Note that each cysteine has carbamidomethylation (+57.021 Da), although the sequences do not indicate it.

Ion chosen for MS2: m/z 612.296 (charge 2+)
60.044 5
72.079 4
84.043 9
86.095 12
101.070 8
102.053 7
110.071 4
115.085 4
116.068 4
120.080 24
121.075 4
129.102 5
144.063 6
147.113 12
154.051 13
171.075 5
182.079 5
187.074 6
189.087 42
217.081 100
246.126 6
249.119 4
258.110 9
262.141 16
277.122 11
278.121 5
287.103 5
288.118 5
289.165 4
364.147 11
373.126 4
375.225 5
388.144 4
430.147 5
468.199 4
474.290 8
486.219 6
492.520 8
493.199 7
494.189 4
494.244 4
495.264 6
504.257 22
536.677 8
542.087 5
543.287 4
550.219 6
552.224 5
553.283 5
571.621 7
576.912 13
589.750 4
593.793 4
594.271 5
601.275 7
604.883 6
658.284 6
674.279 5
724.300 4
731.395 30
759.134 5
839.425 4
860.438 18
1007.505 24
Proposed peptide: SEFEGAEVIDK
ID confidence: high, 99%
Chemical formula: C53H82N12O21; Calculated monoisotopic mass: 1222.5717 Da; Intensity explained: 59%; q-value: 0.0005; From protein: Electron transfer flavoprotein (fixC, I3R4M1); Measured neutral mass: 1222.577 Da; Residues whose order the peaks leave open: S1-E2, A6-E7
What each peak is:
y1	147.113
y2	262.141
y3	375.225
y4	474.290
y7	731.395
y8	860.438
y9	1007.505
y9++	504.257
b2	217.081
b3	364.147
b4	493.199
b5	550.219
y1-H2O	129.102
a1	60.044
a2	189.087
int EGA	258.110
imm E-H2O	84.043
imm L/I	86.095
imm F	120.080

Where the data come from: Taxon: Haloferax mediterranei ATCC 33500. Enzyme: trypsin. Ions fragmented via CID.